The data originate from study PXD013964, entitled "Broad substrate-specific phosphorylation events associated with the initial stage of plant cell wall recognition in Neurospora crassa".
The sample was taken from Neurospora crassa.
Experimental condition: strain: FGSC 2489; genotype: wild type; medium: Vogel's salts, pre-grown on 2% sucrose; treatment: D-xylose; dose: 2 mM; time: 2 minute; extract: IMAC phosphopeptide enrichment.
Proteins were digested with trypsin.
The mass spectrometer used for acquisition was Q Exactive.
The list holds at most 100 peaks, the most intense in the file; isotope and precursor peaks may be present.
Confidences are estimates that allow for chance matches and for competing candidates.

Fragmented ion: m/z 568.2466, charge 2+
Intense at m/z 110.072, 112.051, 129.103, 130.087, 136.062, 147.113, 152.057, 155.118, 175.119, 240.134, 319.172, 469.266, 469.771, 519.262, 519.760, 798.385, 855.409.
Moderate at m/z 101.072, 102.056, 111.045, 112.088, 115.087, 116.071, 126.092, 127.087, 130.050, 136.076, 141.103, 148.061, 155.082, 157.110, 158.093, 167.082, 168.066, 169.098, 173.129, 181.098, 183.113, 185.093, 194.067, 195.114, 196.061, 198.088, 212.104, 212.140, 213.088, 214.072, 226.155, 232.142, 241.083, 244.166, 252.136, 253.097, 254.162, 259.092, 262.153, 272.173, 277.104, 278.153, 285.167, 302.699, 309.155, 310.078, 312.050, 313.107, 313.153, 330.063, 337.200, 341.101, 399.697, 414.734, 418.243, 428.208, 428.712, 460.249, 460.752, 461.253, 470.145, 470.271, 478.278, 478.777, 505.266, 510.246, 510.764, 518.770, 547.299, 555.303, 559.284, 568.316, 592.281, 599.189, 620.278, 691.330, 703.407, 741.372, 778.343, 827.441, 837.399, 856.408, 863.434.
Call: S[Phospho]IGGGEHVGSR (confidence 99%)
Calculated mass: 1134.4819 Da
Precursor mass error: -2.9 ppm
Intensity explained: 31%
Backbone bonds with an ion: 8 of 10
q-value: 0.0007
Source protein: TeaA receptor TeaR (NCU03667, Q1K815)
Position in protein: 170-180
Organism: Neurospora crassa
Measured neutral mass: 1134.479 Da
Fragment annotation:
175.119	y1 +R
262.153	y2 +S
319.172	y3 +G
418.243	y4 +V
555.303	y5 +H
278.153	y5²⁺
741.372	y7 +GE
798.385	y8 +G
399.697	y8²⁺
855.409	y9 +G
428.208	y9²⁺
157.110	y1-H2O
158.093	y1-NH3
837.399	y9-H2O
183.113	b2-H3PO4
240.134	b3-H3PO4
620.278	b7-H3PO4
253.097	a2
519.262	precursor-H3PO4²⁺
102.056	immonium E
110.072	immonium H
112.088	immonium R-NH3
428.712	y9²⁺ 13C
519.760	precursor-H3PO4²⁺ 13C
856.408	y9 13C